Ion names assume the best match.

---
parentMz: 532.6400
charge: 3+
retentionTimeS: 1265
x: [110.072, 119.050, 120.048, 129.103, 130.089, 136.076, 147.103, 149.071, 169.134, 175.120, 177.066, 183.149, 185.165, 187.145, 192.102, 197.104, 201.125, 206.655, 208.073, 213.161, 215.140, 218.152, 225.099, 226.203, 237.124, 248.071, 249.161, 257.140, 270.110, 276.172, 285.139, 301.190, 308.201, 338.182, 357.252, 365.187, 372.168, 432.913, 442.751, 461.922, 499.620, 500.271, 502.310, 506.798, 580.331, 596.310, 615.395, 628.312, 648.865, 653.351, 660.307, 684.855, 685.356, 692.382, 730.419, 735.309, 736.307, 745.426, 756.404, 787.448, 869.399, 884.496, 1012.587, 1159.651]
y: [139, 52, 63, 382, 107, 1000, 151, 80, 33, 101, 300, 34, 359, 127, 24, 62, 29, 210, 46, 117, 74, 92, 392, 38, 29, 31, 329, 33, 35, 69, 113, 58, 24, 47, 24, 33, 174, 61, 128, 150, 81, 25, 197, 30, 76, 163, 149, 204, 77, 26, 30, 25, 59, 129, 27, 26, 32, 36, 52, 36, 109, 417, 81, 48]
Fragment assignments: 218.15 = y2, 502.31 = y5, 615.40 = y6, 308.20 = y6++, 730.42 = y7, 787.45 = y8, 884.50 = y9, 442.75 = y9++, 1012.59 = y10, 506.80 = y10++, 1159.65 = y11, 580.33 = y11++, 648.87 = y12++, 432.91 = y12+++, 692.38 = y13++, 461.92 = y13+++, 499.62 = y14+++, 213.16 = b2, 129.10 = y1-H2O, 201.13 = y2-NH3, 185.17 = a2, 270.11 = int(PGD), 338.18 = int(LSH), 372.17 = int(SHF), 110.07 = H immonium
Rank 1: VLSHFKPGDLGARAK (very strong)
Mods: none
Calculated mass: 1594.8944 Da
Share of listed intensity explained: 41%
Backbone bonds with an ion: 11 of 14
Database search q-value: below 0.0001
Residues the ladder does not order: G11-R13, A14-K15

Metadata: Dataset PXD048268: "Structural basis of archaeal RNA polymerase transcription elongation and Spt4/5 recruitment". This one is from Pyrococcus furiosus. The sample: material: His-tag affinity eluate from cell lysate; genotype: His-tagged rpoD (RNA polymerase subunit D); treatment: pulldown bait: His-tagged RNA polymerase; time: 12 hours growth; medium: half-strength SME with yeast extract, peptone, pyruvate; setting: 95 °C, anaerobic. Proteolysis: trypsin. Spectra were acquired on Q Exactive HF.